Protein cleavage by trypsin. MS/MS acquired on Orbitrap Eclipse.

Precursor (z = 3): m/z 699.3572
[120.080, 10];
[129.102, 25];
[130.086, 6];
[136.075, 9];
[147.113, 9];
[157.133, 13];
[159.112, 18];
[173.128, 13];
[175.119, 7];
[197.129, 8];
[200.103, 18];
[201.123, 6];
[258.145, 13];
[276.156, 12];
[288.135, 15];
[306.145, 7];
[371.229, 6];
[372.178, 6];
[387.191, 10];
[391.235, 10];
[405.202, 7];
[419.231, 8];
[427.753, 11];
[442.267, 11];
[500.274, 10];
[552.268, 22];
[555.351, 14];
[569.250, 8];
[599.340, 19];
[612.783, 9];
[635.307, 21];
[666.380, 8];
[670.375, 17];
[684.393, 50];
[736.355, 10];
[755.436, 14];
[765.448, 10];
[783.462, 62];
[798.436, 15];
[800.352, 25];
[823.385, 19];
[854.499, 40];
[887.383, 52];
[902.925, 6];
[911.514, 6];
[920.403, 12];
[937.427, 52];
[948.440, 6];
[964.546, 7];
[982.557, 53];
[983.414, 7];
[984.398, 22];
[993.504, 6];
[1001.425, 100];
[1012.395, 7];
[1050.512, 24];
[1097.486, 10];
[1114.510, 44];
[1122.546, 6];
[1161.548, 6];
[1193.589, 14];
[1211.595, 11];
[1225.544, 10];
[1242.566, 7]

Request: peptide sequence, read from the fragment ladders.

The neutral mass calculated from the precursor m/z 699.3572 and charge 3+ is 2095.050 Da.

For the y series, read from the C-terminus and start from water plus a proton (19.018):
y1 147.113: +128.095 = K
y2 276.156: +129.043 = E
y3 405.202: +129.046 = E
y4 552.268: +147.066 = F
y6 800.352: +248.084 = a gap that could be M(+15.99) + T
y7 887.383: +87.031 = S
y8 1001.425: +114.042 = N
y9 1114.510: +113.085 = L/I
y10 1242.566: +128.056 = Q
Difference between MH+ and the last y ion: 853.49 = a stretch of undetermined residues

b series, read from the N-terminus, starting from a proton (1.007):
b 442.267: +441.260 = a stretch of undetermined residues
b 555.351: +113.084 = L/I
b 684.393: +129.042 = E
b 783.462: +99.069 = V
b 854.499: +71.037 = A
b 982.557: +128.058 = Q

Partial sequence: [gap 441.260]LEVAQLNS[gap 248.084]FEEK. Read L as L or I.

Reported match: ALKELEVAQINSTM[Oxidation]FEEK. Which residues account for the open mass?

441.260 Da is ALKE, whose residues add up to 441.259.
248.084 Da is TM[Oxidation], whose residues add up to 248.083.
The whole peptide comes to 2095.051 Da, against 2095.050 measured.

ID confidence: near certain, 99%
Peak annotations: Imm-F at 120.080, y1-18 at 129.102, y1-17 at 130.086, y1 at 147.113, a2 at 157.133, internal AQ at 200.103, y2-18 at 258.145, y2 at 276.156, internal LKE at 371.229, internal ELE at 372.178, y3-18 at 387.191, y3 at 405.202, b8(2+) at 427.753, b4 at 442.267, internal KELE at 500.274, y4 at 552.268, b5 at 555.351, y10-18(2+) at 612.783, y5-64 at 635.307, b6-18 at 666.380, b6 at 684.393, y6-64 at 736.355, b7-18 at 765.448, b7 at 783.462, y6 at 800.352, y7-64 at 823.385, b8 at 854.499, y7 at 887.383, y8-64 at 937.427, b9-18 at 964.546, b9 at 982.557, y8-18 at 983.414, y8-17 at 984.398, y8 at 1001.425, y9-64 at 1050.512, y9-17 at 1097.486, y9 at 1114.510, y10-17 at 1225.544, y10 at 1242.566